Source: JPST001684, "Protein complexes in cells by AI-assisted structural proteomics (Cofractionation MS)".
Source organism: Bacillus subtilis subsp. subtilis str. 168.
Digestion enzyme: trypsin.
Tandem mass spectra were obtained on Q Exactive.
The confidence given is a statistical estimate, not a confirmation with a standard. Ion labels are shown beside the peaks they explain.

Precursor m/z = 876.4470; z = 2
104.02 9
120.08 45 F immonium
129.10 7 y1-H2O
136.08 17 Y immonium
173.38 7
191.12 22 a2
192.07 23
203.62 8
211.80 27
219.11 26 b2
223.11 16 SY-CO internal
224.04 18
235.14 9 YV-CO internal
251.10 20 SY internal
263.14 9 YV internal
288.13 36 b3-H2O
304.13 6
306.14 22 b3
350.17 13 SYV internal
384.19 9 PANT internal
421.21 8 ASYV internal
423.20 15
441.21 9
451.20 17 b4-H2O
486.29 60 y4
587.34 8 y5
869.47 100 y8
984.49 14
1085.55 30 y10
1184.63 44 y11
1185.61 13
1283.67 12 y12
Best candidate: FASYVVTDPANTPLEK, confident
Mods: none
Elemental formula: C80H122N18O26
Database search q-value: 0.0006
Protein's organism: Bacillus subtilis
Precursor neutral mass: 1750.879 Da
Residues the ladder does not order: F1-A2, T7-D8, P9-N11, P13-K16